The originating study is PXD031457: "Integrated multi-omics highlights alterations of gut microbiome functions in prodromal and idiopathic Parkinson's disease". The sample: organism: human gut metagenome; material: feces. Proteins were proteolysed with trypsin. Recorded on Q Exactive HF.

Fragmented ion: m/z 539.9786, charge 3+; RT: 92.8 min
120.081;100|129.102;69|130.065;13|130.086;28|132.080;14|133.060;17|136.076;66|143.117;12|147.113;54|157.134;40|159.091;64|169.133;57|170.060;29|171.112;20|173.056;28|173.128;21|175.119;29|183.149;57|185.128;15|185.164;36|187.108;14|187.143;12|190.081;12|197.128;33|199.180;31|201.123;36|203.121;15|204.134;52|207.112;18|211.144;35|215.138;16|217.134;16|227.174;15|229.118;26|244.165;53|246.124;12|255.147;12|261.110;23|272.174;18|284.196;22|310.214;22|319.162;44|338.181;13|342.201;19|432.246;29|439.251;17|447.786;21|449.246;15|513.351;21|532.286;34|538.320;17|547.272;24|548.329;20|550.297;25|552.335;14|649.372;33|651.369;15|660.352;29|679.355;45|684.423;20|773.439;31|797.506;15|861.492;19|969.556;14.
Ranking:
#1 TPITHVPVLIDLN[Deamidated]GK: 98%
Elemental formula: C74H124N18O22; Precursor mass error: +0.1 ppm
Interpreted peaks:
120.081;100 <n/a>|129.102;69 <y1-H2O>|130.065;13 <n/a>|130.086;28 <y1-NH3>|132.080;14 <n/a>|133.060;17 <n/a>|136.076;66 <n/a>|143.117;12 <n/a>|147.113;54 <y1>|157.134;40 <n/a>|159.091;64 <n/a>|169.133;57 <n/a>|170.060;29 <n/a>|171.112;20 <a2>|173.056;28 <n/a>|173.128;21 <n/a>|175.119;29 <n/a>|183.149;57 <n/a>|185.128;15 <n/a>|185.164;36 <n/a>|187.108;14 <y2-NH3>|187.143;12 <n/a>|190.081;12 <n/a>|197.128;33 <n/a>|199.180;31 <n/a>|201.123;36 <n/a>|203.121;15 <n/a>|204.134;52 <y2>|207.112;18 <n/a>|211.144;35 <n/a>|215.138;16 <n/a>|217.134;16 <n/a>|227.174;15 <n/a>|229.118;26 <n/a>|244.165;53 <n/a>|246.124;12 <n/a>|255.147;12 <n/a>|261.110;23 <n/a>|272.174;18 <n/a>|284.196;22 <a3>|310.214;22 <internal PVL>|319.162;44 <y3>|338.181;13 <internal THV>|342.201;19 <internal LID>|432.246;29 <y4>|439.251;17 <n/a>|447.786;21 <n/a>|449.246;15 <n/a>|513.351;21 <n/a>|532.286;34 <b5-H2O>|538.320;17 <internal PVLID>|547.272;24 <y5>|548.329;20 <n/a>|550.297;25 <b5>|552.335;14 <n/a>|649.372;33 <b6>|651.369;15 <n/a>|660.352;29 <y6>|679.355;45 <n/a>|684.423;20 <n/a>|773.439;31 <y7>|797.506;15 <n/a>|861.492;19 <n/a>|969.556;14 <y9>.